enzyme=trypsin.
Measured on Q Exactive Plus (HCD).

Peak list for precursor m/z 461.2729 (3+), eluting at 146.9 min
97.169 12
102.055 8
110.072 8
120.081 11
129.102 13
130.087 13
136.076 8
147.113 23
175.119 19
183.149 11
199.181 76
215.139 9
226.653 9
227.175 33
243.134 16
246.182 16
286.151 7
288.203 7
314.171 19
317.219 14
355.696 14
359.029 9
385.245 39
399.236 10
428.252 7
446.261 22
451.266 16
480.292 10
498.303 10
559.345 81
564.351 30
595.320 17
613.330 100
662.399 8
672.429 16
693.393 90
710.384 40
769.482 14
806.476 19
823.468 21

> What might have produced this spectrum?
ERLVDPLLEAVK
Reliability: very strong
Close rivals: none

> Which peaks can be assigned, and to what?
147.113 -> y1; 246.182 -> y2; 317.219 -> y3; 446.261 -> y4; 559.345 -> y5; 672.429 -> y6; 769.482 -> y7; 385.245 -> y7 2+; 286.151 -> b2; 399.236 -> b3; 498.303 -> b4; 613.330 -> b5; 710.384 -> b6; 355.696 -> b6 2+; 823.468 -> b7; 129.102 -> y1-H2O; 130.087 -> y1-NH3; 428.252 -> y4-H2O; 480.292 -> b4-H2O; 595.320 -> b5-H2O; 102.055 -> a1; 199.181 -> internal-LL-CO; 215.139 -> internal-LE-CO; 227.175 -> internal-LL; 243.134 -> internal-LE; 314.171 -> internal-LEA

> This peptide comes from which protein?
Rhea, isoform B (rhea, Q9VSL8), residues 1566 to 1577; number of other genes with the same peptide: 1.

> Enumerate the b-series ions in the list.
b2, b3, b4, b5, b6 and b7.